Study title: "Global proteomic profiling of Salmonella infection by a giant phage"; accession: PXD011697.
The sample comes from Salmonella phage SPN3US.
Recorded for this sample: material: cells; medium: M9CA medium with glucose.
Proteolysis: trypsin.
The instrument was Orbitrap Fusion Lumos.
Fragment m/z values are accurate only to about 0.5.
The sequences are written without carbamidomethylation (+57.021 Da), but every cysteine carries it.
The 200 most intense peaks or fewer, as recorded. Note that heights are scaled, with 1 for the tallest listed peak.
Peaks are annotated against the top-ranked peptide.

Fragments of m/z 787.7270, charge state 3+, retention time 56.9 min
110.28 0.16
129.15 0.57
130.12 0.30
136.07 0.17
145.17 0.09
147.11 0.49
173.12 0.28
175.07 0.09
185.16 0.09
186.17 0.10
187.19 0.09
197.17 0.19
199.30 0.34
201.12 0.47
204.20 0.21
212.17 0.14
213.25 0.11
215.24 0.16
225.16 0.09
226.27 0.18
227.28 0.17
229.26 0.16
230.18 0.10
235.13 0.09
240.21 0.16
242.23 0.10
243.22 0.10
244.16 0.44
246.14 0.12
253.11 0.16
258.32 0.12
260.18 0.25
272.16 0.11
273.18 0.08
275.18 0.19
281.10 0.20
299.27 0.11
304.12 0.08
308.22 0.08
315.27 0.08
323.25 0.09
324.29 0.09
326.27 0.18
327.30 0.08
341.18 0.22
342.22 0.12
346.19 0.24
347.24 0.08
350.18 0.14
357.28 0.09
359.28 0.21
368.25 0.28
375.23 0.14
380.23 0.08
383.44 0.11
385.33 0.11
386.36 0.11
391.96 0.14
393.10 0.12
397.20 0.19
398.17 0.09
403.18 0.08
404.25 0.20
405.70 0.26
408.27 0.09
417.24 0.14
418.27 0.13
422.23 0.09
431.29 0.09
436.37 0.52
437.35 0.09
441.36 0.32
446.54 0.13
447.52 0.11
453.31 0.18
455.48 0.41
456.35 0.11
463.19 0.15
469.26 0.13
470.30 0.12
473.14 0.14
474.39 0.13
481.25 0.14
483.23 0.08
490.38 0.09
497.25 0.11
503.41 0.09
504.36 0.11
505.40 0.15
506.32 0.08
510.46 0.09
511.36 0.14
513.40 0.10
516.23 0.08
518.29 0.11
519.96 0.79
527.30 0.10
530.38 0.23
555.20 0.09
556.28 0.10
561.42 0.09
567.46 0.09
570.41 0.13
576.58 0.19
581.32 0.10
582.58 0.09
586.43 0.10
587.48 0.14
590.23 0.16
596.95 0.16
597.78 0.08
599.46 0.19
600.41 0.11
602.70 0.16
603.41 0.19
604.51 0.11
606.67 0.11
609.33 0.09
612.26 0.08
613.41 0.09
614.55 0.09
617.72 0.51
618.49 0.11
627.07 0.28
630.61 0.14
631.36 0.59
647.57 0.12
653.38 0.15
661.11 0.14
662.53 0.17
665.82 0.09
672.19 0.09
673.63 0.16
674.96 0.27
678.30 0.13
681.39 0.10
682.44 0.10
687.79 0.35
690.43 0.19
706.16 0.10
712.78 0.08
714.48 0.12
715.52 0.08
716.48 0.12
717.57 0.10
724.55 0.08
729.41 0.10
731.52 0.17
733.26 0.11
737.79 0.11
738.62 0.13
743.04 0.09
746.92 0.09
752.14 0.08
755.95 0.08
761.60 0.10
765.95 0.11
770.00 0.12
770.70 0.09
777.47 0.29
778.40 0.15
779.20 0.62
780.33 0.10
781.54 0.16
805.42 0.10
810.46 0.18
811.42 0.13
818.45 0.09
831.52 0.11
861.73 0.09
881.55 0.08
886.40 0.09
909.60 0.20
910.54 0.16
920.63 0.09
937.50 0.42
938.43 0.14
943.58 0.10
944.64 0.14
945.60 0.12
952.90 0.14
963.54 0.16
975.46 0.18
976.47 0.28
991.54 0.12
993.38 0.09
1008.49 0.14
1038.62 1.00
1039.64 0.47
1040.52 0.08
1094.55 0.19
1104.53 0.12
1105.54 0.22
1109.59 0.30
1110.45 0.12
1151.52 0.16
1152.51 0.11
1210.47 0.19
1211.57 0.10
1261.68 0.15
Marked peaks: 147.11 -> y1, 260.18 -> y2, 359.28 -> y3, 530.38 -> y5, 690.43 -> y6, 777.47 -> y7, 937.50 -> y8, 1109.59 -> y10, 963.54 -> y17^2, 186.17 -> b2, 299.27 -> b3, 436.37 -> b4, 810.46 -> b7, 909.60 -> b8, 455.48 -> b8^2, 576.58 -> b10^2, 627.07 -> b11^2, 129.15 -> y1-H2O, 519.96 -> b9^2 or y9^2, 662.53 -> y12^2 or b12^2, 1038.62 -> b9 or y9, 136.07 -> imm(Y), 437.35 -> b4 13C, 778.40 -> y7 13C, 938.43 -> y8 13C, 1110.45 -> y10 13C
Call: KGIHPNYVEITATCSCGNVIK
Assignment confidence: very high, 99%
Mods: only the fixed ones
Formula: C101H165N29O32S2
Precursor mass error: -1.1 ppm
Bonds covered: 14 of 20
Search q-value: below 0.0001
Measured neutral mass: 2360.159 Da